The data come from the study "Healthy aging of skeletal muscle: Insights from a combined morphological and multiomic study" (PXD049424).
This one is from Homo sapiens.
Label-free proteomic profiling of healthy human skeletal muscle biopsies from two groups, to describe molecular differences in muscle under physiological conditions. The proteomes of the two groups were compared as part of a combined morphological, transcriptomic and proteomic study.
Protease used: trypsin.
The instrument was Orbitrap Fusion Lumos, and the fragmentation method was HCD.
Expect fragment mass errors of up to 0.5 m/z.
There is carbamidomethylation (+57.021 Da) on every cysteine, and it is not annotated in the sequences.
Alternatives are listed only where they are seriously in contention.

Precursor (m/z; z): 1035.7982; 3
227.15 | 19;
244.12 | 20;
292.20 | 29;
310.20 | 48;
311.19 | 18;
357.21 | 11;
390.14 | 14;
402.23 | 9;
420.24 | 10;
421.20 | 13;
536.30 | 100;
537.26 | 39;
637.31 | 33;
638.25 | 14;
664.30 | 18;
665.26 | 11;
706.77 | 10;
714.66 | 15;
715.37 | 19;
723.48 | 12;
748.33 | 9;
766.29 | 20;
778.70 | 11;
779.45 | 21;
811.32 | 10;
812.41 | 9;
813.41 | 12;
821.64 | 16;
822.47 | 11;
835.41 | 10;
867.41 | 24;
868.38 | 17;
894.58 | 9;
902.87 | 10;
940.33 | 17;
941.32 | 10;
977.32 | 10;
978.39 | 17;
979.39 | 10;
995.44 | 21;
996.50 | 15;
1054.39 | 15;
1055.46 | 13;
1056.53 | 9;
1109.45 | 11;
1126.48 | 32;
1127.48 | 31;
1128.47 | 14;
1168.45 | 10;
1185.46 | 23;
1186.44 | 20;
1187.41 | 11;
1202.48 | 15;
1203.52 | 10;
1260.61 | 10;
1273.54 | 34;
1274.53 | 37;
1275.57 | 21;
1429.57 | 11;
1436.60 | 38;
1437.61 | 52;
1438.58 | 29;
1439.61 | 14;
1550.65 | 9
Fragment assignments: y2 310.20 | y4 536.30 | y5 637.31 | y6 766.29 | y7 867.41 | y8 995.44 | y9 1126.48 | y10 1273.54 | y11 1436.60 | b2 292.20 | b3 420.24 | b5 664.30 | b6 811.32 | b7 940.33 | b8 1054.39 | b9 1185.46 | b12²⁺ 778.70 | b13²⁺ 835.41 | y3-H2O 421.20 | y6-H2O 748.33 | y8-NH3 978.39 | y9-NH3 1109.45 | b3-H2O 402.23 | b9-NH3 1168.45 | y4 isotope 537.26 | y5 isotope 638.25 | y7 isotope 868.38 | b7 isotope 941.32 | y8-NH3 isotope 979.39 | y8 isotope 996.50 | b9 isotope 1186.44
Proposed peptide: KYQEDFENMKDQIYFMQTETPEYK [99%]
Mods: none
Precursor error: -1.8 ppm
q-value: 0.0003
Protein match: Nebulin (NEB, P20929)
Taxon: Homo sapiens
Precursor neutral mass: 3104.373 Da
Order taken from the database: K1-Y2, E4-D5, K10-Q12, P21-E22, Y23-K24